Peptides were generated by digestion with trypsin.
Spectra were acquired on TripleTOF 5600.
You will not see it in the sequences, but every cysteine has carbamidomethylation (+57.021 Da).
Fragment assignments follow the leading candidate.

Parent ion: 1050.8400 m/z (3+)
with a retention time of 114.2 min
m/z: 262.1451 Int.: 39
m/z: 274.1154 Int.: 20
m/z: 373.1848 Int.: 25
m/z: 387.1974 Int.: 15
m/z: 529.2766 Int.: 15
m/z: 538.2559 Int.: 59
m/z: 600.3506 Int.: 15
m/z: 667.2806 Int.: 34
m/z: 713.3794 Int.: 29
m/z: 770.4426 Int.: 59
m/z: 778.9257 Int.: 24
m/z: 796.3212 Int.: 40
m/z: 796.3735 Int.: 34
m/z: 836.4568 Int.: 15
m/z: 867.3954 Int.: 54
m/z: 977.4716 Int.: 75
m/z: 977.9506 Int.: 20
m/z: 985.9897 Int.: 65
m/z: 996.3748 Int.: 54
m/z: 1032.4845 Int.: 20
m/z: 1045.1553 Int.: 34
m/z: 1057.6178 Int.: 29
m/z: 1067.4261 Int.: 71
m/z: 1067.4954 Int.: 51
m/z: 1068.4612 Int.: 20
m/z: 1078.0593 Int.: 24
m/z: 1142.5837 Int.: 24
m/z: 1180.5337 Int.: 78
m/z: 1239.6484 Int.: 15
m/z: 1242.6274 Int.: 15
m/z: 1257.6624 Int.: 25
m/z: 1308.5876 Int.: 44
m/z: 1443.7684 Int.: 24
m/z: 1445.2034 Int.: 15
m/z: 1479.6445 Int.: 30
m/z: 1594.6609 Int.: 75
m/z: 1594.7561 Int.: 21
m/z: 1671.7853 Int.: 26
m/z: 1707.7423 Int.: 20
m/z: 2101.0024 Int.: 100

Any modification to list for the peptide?
No reportable modification.

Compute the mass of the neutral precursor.
Mass (neutral) 3149.498 Da, computed as (m/z − 1.00728) × 3.

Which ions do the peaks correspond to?
- 538.2559: y(4)
- 667.2806: y(5)
- 796.3212: y(6)
- 1180.5337: y(10)
- 1308.5876: y(11)
- 1479.6445: y(13)
- 1594.6609: y(14)
- 1707.7423: y(15)
- 770.4426: b(7)
- 529.2766: b(10)(2+)
- 1257.6624: b(12)
- 1443.7684: b(13)
- 778.9257: b(14)(2+)
- 985.9897: b(18)(2+)
- 1078.0593: b(20)(2+)
- 1142.5837: b(21)(2+)
- 1242.6274: b(23)(2+)
- 1445.2034: b(26)(2+)
- 1239.6484: b(12)-H2O
- 713.3794: b(13)-H2O(2+)
- 977.4716: b(18)-NH3(2+)
- 1045.1553: precursor-NH3(3+)
- 274.1154: int. SW

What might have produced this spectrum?
KKVEDAVEGTISWLDGNQLAEAEEFEDK
Assignment confidence: 99%

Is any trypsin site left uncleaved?
Count: 2. Location: after K1 and K2.

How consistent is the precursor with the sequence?
theoretical_mz=1050.8420; error=-1.9 ppm.

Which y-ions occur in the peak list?
y4, y5, y6, y10, y11, y13, y14 and y15.

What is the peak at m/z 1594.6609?
m/z 1594.6609 represents y(14), namely the last 14 residues (DGNQLAEAEEFEDK), charge 1+.